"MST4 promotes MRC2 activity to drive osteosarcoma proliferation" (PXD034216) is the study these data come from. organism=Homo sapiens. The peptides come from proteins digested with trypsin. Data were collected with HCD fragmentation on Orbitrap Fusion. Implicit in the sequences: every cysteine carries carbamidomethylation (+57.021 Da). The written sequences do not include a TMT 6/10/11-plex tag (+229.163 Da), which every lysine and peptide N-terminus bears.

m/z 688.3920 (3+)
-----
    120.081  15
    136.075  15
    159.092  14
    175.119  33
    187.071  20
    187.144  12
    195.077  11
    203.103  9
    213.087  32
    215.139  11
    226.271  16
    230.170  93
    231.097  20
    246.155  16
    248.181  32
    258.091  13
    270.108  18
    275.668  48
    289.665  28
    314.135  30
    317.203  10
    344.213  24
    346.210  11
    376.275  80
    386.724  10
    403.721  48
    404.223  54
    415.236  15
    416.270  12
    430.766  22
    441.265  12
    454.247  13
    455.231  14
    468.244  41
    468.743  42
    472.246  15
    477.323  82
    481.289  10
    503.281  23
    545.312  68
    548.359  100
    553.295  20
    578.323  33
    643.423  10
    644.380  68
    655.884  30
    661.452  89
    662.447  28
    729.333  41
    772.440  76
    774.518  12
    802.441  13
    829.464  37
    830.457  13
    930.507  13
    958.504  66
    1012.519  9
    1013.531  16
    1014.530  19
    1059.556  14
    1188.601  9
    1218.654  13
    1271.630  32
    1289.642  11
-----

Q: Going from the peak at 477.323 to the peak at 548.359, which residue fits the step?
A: The interval measures 71.036 and matches alanine (A), residue mass 71.037.

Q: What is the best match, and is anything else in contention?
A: SVEVQGETETIIATK
ID confidence: 99%
Alternative assignments: nothing close

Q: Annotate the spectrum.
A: 376.275 -> y1, 477.323 -> y2, 548.359 -> y3, 317.203 -> b1, 416.270 -> b2, 545.312 -> b3, 644.380 -> b4, 772.440 -> b5, 829.464 -> b6, 958.504 -> b7, 1059.556 -> b8, 1188.601 -> b9, 1289.642 -> b10, 1271.630 -> b10-H2O, 930.507 -> a7, 187.071 -> int GE, 187.144 -> int TI-CO, 203.103 -> int ET-CO, 213.087 -> int ET-H2O, 215.139 -> int TI, 231.097 -> int ET, 230.170 -> intact tag

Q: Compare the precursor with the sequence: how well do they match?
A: A theoretical m/z of 688.3927 puts the error at -1.1 ppm.

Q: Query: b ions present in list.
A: b1, b2, b3, b4, b5, b6, b7, b8, b9 and b10.

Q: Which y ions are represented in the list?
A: y1, y2 and y3.

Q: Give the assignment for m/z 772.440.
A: Ion: b5. m/z: 772.440. Corresponds to the first 5 residues (SVEVQ), charge 1+.